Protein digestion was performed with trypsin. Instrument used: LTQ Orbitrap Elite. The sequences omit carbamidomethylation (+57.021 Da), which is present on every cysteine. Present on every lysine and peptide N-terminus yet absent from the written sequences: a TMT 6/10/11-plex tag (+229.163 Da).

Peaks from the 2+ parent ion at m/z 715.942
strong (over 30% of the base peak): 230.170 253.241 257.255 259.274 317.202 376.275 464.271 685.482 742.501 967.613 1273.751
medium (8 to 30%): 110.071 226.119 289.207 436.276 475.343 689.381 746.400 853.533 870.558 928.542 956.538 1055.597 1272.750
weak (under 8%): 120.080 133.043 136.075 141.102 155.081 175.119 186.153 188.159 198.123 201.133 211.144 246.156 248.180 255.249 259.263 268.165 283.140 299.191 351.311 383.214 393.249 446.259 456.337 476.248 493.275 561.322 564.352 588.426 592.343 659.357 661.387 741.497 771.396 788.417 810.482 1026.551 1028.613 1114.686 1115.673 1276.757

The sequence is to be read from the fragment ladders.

The uncharged mass of the precursor at m/z 715.942 (2+) is 1429.869 Da.

Series: y; read from: C-terminus; start: water plus a proton (19.018):
y1 376.275: +357.257 = K(+229.16)
y2 475.343: +99.068 = V
y3 588.426: +113.083 = L/I
y4 685.482: +97.056 = P
y5 742.501: +57.019 = G
y6 870.558: +128.057 = Q
y7 967.613: +97.055 = P
y8 1114.686: +147.073 = F
Gap between the last y ion and the whole peptide (MH+): 316.19 = S with the terminal +229.16

Beginning at a proton (1.007), read the b ions from the N-terminus:
b1 317.202: +316.195 = S with the terminal +229.16
b2 464.271: +147.069 = F
b3 561.322: +97.051 = P
b4 689.381: +128.059 = Q
b5 746.400: +57.019 = G
b7 956.538: +210.138 = tentatively L/I + P, order unknown
b8 1055.597: +99.059 = V
Delta mass, final b ion to full peptide (MH+ minus water): 357.27 = K(+229.16)

We match the spectrum to SFPQGPLVK, calculated mass 1429.870 Da. The masses do not tell L from I, so that choice is not read from the ladders.

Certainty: confident
Explained peaks: 376.275: y1, 475.343: y2, 588.426: y3, 685.482: y4, 742.501: y5, 870.558: y6, 967.613: y7, 1114.686: y8, 317.202: b1, 464.271: b2, 561.322: b3, 689.381: b4, 746.400: b5, 956.538: b7, 1055.597: b8, 853.533: y6-NH3, 446.259: b2-H2O, 289.207: a1, 436.276: a2, 661.387: a4, 928.542: a7, 155.081: int(GP), 198.123: int(PQ-CO), 211.144: int(PL), 226.119: int(PQ), 268.165: int(GPL), 283.140: int(PQG), 493.275: int(PQGPL), 592.343: int(PQGPLV), 120.080: immonium F, 230.170: cleaved tag